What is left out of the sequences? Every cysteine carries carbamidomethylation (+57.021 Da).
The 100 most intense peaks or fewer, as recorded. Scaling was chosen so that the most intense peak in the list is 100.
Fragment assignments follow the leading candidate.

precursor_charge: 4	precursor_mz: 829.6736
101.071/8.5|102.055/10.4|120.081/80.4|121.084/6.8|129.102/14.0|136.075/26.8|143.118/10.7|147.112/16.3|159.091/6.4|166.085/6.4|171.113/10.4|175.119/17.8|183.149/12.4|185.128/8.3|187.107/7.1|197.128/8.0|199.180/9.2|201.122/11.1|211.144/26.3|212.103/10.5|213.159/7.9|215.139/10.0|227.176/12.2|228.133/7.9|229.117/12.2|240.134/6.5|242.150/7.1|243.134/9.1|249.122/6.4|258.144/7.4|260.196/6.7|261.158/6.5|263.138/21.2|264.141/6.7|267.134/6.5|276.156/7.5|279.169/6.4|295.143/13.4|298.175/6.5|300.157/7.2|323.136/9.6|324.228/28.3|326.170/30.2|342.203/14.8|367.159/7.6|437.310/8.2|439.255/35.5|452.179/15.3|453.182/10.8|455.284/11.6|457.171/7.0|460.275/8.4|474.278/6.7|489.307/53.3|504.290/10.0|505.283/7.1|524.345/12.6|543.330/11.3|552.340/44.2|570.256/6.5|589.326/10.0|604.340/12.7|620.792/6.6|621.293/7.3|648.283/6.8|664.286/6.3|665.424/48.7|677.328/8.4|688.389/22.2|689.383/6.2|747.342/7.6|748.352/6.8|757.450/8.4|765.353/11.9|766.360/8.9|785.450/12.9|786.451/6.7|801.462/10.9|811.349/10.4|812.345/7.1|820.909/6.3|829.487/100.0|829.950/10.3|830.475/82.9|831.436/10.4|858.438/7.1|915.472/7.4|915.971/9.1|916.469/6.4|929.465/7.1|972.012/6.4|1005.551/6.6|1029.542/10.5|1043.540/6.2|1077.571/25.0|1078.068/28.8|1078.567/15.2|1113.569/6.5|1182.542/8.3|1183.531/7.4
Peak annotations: 147.112 -> y1 +K, 276.156 -> y2 +E, 460.275 -> y4 +AI, 589.326 -> y5 +E, 688.389 -> y6 +V, 801.462 -> y7 +I, 915.472 -> y16(2+), 972.012 -> y17(2+) +L, 1077.571 -> y19(2+) +PN, 171.113 -> b2 +GL, 258.144 -> b3 +S, 129.102 -> y1-18, 240.134 -> b3-18, 143.118 -> a2, 228.133 -> internal GLG, 300.157 -> internal VEA, 342.203 -> internal IVE, 455.284 -> internal ELIV, 102.055 -> Imm-E, 120.081 -> Imm-F, 121.084 -> Imm-F+i, 915.971 -> y16(2+)+i, 916.469 -> y16(2+)+2i, 1078.068 -> y19(2+)+i, 1078.567 -> y19(2+)+2i
Plausible peptides:
  GLSTGLGDEGGFAPNLDSN[Deamidated]REALELIVEAIEK - more likely than not, 75%
Measured neutral mass: 3314.665 Da

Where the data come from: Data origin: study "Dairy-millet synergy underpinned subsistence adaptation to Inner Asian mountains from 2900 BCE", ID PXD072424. Conditions of this sample: organism: Homo sapiens; material: dental calculus; extract: EDTA demineralization, FASP tryptic digest. Digestion enzyme: trypsin. Spectra from Q Exactive HF.